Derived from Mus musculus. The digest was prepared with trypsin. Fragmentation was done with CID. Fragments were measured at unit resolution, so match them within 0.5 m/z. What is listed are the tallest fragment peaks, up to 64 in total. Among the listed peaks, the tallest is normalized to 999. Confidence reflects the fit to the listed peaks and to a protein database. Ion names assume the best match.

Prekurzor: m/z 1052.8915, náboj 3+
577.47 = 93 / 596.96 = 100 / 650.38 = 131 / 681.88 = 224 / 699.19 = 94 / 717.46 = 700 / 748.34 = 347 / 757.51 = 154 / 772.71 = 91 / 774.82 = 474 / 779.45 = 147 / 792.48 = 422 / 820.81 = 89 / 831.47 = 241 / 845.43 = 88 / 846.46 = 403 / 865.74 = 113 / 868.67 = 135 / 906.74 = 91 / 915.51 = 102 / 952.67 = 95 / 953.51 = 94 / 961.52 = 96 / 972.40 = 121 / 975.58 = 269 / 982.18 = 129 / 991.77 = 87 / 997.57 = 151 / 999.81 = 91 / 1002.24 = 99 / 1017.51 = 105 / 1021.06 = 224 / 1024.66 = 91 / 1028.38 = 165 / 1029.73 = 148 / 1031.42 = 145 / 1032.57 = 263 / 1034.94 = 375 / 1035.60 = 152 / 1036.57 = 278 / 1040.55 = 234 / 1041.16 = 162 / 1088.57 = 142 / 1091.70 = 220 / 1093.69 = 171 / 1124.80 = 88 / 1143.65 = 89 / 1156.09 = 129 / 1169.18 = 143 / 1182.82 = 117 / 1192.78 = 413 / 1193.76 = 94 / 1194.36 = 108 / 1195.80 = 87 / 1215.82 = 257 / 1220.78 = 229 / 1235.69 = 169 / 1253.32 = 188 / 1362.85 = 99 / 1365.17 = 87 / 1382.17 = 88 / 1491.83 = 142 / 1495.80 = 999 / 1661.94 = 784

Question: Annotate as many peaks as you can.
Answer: 717.46 y4; 846.46 y5 +E; 975.58 y6 +E; 1088.57 y7 +L; 1235.69 y8 +F; 1495.80 y10 +PY; 748.34 y10^2+; 1032.57 y16^2+; 577.47 b3 +(+229.16)-TFV; 792.48 b5 +SQ; 1093.69 b8 +PGF; 1192.78 b9 +V; 1362.85 b11 +GL; 1491.83 b12 +E; 774.82 b13^2+ +G; 1661.94 b14 +L; 831.47 b14^2+; 961.52 b16^2+ +PY; 1034.94 b17^2+ +F; 1091.70 b18^2+ +L; 1156.09 b19^2+ +E; 1220.78 b20^2+ +E; 952.67 b16-H2O^2+; 1193.76 b9 M+1

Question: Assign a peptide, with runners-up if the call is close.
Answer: (+229.16)-TFVSQPGFVGLEGLPYFLEEPEDK(+229.16) [99%]